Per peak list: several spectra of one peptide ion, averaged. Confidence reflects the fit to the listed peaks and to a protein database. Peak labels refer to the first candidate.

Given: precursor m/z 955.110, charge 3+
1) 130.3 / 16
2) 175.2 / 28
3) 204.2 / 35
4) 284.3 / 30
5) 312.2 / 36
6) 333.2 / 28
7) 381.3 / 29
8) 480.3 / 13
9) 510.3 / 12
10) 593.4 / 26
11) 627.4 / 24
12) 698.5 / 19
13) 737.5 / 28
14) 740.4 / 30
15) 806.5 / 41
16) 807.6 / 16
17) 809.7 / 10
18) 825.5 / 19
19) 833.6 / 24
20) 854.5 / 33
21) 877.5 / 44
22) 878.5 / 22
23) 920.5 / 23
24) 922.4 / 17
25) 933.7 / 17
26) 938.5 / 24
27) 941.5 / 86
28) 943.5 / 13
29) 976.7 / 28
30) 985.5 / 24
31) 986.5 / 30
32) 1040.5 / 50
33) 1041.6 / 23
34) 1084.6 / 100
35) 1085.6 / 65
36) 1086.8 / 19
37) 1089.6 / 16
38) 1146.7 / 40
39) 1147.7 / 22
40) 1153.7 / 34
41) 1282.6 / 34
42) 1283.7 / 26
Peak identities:
1084.6  b(10)
941.5  y(8)
1085.6  b(10) M+1
1040.5  y(9)
806.5  b(8)-H2O
204.2  y(2)
1153.7  y(10)
1282.6  y(11)
854.5  y(7)
740.4  y(6)
737.5  b(7)
333.2  y(3)
1283.7  y(11) M+1
593.4  y(5)
920.5  b(9)-NH3
1041.6  y(9) M+1
698.5  b(13)++
922.4  y(25)+++
130.3  y(1)-NH3
807.6  b(8)-H2O M+1
Peptide matches:
1) VHQTGDVSLM[+15.9949]PDVSVELVSNM[+15.9949]MEEGK (70%)
2) VHQTGDVSLM[+15.9949]PDVSVELVSNMM[+15.9949]EEGK (20%)
Localization is not certain.

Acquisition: The sample analysed here came from Zea mays. The technique used to fragment the peptides was HCD. Fragment m/z values are accurate only to about 0.5.